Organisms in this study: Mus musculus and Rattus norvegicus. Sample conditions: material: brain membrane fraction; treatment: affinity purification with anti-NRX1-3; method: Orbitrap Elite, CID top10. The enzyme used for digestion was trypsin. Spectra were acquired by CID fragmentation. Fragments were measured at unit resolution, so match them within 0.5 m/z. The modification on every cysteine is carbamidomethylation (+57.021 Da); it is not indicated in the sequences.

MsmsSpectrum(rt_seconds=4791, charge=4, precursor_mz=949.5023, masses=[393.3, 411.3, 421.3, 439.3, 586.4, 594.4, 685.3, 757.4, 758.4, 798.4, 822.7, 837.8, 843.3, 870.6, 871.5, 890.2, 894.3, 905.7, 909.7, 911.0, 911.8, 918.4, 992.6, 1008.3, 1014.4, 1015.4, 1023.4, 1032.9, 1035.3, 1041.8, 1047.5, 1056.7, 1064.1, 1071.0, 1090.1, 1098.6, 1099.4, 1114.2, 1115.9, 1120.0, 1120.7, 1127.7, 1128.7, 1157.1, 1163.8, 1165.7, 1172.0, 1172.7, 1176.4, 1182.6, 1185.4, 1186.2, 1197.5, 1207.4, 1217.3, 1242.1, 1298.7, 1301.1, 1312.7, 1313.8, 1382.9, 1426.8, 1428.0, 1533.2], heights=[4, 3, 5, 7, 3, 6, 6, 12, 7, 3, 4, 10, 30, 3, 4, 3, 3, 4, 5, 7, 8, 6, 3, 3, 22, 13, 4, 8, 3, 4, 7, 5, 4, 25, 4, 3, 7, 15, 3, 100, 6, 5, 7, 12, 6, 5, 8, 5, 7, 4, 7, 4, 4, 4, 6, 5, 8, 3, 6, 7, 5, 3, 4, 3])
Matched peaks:
  594.4 y5
  757.4 y6 +Y
  870.6 y7 +L
  1014.4 y9 +SG
  1127.7 y10 +L
  1312.7 y12 +GQ
  843.3 y15 2+ +PFQ
  1064.1 y19 2+
  1298.7 y24 2+
  1032.9 y29 3+
  1071.0 y30 3+ +N
  1120.0 y31 3+ +F
  439.3 b4
  586.4 b5 +F
  1313.8 b12
  1426.8 b13 +I
  421.3 b4-H2O
  1182.6 b11-H2O
  758.4 y6 iso1
  1015.4 y9 iso1
Peptide call: [-17.0265]-QLTIFNSQATIIIGGKEQGQPFQGQLSGLYYNGLK, 0.90
Monoisotopic mass: 3793.9679 Da
Mass error: +3.2 ppm
Explained intensity: 55%
Precursor neutral mass: 3793.980 Da
Residues the ladder does not order: Q1-I4, S7-I11, G14-K16, E17-Q20, P21-Q23, G24-Q25, S27-G28, Y31-K35